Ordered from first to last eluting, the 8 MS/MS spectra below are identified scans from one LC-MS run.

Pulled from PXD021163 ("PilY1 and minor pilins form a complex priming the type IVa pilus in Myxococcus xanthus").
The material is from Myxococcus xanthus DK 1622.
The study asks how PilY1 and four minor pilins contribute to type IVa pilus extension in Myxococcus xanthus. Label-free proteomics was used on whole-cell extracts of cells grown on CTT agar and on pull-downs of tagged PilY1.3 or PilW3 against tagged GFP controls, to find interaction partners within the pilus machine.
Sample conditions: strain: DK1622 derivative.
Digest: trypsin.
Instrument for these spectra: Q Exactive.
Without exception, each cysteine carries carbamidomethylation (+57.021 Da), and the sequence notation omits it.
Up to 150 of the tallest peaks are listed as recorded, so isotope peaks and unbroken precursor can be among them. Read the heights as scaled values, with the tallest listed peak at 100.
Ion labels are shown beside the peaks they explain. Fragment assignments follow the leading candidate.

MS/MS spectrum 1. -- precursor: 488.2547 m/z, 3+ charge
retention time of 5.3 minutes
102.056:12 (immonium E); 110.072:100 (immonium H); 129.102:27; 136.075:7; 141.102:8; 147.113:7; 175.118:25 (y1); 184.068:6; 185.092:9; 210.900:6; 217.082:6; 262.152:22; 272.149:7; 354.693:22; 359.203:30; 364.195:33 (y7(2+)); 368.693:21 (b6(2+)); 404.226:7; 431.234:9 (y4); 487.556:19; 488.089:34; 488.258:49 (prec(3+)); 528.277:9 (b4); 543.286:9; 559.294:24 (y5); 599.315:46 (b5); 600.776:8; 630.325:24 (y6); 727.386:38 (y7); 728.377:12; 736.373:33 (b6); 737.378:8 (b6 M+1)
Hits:
  RIEEAHPAQQAGR (99%)

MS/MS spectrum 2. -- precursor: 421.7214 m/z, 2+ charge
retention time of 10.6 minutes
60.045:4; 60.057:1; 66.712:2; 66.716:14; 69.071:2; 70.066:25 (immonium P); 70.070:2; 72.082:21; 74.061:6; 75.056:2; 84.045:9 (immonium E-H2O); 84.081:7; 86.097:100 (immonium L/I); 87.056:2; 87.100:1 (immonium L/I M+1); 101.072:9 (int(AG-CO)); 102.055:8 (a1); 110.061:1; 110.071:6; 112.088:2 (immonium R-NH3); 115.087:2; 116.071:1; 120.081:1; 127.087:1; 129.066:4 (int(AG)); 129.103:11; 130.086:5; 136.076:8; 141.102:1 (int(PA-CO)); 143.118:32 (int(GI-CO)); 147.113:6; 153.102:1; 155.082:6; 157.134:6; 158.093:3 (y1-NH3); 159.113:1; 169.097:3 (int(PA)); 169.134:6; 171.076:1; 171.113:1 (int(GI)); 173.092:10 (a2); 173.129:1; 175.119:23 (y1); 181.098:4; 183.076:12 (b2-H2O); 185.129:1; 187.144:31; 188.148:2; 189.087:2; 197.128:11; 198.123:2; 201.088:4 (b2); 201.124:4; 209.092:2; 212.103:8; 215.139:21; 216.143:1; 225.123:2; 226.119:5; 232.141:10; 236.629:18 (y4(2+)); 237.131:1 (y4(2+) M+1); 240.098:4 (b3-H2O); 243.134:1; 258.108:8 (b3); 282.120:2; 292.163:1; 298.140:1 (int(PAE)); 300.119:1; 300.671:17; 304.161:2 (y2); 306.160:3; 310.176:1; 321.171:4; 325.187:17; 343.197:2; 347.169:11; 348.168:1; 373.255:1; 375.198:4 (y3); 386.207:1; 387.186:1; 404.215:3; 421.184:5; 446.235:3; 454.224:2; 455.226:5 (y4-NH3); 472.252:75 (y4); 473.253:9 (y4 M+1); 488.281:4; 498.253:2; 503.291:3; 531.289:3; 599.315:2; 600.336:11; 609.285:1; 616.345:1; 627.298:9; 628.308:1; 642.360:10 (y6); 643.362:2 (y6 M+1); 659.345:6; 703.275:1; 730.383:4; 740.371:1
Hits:
  EAGIPAER (99%)

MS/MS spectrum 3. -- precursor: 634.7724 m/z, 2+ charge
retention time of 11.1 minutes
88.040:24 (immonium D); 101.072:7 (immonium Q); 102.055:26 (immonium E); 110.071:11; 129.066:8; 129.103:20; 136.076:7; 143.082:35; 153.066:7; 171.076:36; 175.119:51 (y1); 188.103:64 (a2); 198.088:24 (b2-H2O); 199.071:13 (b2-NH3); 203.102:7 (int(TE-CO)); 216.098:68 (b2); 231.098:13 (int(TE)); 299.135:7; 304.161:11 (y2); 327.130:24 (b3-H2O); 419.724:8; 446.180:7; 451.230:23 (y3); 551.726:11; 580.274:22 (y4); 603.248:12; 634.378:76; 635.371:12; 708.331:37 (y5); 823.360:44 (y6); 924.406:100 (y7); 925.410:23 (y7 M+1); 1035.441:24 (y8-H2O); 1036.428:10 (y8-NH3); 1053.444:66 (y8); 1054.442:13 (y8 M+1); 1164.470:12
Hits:
  NTETDQEFER (99%)

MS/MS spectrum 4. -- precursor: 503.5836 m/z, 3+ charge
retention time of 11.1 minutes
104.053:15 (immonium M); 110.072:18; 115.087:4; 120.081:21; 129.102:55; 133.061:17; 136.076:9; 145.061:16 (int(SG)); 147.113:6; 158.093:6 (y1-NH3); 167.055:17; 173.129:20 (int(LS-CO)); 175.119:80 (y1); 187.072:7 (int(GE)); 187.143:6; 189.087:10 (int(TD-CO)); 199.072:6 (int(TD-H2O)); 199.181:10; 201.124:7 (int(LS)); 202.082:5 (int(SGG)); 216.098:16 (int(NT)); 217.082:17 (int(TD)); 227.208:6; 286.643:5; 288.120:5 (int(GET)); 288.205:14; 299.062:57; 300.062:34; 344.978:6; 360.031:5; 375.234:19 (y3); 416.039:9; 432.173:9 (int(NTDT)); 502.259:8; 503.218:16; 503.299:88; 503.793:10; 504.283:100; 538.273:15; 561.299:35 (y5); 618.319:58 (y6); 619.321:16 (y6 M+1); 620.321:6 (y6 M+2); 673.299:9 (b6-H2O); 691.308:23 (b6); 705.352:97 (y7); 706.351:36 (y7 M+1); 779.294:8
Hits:
  MKNTDTLSGGETVR (90%)

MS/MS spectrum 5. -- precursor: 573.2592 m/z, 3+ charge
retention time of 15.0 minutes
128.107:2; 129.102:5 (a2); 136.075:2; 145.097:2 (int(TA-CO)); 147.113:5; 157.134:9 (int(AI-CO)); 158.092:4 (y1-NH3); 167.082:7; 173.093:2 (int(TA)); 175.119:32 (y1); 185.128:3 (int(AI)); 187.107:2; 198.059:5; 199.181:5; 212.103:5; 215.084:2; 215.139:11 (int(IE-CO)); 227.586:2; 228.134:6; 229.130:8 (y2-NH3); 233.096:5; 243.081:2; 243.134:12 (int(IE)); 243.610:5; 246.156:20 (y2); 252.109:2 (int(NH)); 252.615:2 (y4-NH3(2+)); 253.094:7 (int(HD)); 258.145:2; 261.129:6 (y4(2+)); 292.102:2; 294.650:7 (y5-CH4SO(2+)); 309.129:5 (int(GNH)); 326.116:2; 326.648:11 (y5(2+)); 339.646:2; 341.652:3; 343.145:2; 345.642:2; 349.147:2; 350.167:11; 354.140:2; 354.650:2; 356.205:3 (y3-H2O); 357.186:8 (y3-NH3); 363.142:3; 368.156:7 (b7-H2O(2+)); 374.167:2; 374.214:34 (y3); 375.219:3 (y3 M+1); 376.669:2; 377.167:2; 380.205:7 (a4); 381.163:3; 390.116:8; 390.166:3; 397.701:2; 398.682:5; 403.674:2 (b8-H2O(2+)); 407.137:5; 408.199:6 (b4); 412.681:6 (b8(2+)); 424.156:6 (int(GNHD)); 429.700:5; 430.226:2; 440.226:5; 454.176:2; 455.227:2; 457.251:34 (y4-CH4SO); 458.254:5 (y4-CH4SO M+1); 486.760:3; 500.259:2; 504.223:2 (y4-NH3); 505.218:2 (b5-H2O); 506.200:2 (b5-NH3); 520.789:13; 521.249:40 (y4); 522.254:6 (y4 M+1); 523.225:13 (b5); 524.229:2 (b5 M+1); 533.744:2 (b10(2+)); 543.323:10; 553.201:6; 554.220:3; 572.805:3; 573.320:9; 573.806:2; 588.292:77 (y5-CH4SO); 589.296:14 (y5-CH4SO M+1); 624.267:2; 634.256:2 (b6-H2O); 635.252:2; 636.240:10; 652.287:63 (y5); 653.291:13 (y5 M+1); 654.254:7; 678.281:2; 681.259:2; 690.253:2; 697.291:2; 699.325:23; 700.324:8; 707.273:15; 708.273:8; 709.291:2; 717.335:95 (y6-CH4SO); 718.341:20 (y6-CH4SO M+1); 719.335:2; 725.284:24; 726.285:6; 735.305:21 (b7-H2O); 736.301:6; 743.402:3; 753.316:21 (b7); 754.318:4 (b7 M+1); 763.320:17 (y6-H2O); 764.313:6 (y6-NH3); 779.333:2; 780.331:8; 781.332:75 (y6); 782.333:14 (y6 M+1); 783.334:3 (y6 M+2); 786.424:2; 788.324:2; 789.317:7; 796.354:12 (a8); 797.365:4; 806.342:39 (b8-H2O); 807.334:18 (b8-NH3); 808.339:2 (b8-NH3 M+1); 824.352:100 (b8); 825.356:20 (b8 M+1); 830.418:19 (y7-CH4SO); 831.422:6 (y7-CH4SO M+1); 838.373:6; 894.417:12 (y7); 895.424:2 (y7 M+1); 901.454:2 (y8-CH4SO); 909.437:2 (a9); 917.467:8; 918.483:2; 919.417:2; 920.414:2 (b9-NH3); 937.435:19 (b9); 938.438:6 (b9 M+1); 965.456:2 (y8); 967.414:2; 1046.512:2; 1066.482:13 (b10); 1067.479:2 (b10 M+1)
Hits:
  VGNHDETAIEMM[Oxidation]QAR (98%)

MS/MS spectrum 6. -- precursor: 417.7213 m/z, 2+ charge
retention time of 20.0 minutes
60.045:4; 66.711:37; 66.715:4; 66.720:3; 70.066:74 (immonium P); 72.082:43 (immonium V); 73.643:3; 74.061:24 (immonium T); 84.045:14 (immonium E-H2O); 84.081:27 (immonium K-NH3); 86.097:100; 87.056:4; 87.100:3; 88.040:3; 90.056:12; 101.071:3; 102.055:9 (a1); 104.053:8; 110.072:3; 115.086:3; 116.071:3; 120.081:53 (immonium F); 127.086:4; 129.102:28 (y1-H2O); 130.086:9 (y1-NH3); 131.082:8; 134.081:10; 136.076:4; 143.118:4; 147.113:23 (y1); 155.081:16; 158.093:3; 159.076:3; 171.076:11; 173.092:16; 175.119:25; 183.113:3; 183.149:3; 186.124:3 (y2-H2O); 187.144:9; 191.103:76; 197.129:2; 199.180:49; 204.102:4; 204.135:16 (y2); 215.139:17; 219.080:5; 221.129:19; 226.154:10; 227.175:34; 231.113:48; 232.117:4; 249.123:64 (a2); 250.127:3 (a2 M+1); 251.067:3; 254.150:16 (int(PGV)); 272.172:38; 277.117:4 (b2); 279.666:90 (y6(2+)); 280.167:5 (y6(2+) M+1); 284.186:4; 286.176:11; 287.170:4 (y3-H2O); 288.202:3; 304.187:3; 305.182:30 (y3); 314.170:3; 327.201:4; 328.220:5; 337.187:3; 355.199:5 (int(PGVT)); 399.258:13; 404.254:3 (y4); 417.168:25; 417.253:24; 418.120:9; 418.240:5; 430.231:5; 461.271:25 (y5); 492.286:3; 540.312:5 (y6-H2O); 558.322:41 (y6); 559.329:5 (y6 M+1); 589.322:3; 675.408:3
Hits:
  EFPGVTGK (99%)

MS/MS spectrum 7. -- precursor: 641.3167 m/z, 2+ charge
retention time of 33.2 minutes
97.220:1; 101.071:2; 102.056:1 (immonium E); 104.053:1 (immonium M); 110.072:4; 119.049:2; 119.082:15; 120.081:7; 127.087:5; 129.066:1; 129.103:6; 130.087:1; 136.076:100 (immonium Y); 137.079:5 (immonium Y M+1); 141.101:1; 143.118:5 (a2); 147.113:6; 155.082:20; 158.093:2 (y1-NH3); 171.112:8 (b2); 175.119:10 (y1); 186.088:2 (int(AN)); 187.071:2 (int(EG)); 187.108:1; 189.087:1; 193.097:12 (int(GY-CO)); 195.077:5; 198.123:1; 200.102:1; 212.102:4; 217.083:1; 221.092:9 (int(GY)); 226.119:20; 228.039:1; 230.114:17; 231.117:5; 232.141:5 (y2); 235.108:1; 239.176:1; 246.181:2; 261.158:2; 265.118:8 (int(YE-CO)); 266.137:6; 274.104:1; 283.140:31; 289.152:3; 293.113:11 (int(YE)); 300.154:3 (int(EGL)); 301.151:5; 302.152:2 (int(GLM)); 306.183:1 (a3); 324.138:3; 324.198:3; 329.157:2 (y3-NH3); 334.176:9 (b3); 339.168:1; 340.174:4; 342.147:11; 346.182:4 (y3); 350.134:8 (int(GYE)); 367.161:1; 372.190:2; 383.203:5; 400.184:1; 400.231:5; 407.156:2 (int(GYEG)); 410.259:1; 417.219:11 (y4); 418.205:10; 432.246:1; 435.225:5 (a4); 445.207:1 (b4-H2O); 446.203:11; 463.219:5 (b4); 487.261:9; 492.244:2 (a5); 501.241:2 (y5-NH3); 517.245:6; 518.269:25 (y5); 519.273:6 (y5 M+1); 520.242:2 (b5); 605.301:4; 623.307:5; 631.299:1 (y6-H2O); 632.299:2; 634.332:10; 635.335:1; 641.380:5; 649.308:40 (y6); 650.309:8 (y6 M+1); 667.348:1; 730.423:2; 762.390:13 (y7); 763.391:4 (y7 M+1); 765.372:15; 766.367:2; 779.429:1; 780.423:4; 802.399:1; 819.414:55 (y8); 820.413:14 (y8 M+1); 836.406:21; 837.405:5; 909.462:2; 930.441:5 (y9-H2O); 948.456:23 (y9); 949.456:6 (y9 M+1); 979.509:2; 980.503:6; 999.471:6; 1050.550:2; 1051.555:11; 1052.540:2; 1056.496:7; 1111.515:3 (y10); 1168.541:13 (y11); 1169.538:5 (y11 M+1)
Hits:
  LGYEGLMTANGR (99%)

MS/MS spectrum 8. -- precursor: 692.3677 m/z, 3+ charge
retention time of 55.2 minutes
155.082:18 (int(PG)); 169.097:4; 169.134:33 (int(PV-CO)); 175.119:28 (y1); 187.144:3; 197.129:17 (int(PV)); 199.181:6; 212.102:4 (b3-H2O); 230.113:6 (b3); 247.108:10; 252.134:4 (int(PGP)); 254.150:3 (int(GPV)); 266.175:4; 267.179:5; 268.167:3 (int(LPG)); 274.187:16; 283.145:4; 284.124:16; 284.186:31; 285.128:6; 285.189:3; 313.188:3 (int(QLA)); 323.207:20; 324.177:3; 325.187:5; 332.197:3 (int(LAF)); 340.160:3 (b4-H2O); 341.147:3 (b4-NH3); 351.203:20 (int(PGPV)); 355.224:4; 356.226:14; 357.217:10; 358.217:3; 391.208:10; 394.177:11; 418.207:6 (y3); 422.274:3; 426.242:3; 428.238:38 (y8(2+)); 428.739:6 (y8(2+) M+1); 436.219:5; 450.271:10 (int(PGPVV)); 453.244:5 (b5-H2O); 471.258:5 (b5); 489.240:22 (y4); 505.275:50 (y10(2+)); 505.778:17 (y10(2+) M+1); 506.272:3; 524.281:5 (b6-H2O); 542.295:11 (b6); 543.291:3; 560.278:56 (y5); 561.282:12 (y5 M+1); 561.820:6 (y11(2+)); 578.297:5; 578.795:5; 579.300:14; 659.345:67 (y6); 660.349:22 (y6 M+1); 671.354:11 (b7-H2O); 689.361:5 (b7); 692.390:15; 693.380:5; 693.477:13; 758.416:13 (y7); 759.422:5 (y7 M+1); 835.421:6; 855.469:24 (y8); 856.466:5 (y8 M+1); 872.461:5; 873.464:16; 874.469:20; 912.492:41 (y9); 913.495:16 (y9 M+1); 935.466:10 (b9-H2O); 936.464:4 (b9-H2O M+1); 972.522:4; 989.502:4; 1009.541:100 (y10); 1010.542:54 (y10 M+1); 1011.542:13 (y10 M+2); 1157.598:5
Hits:
  AGTQLAFYTLPGPVVAAQDR (99%)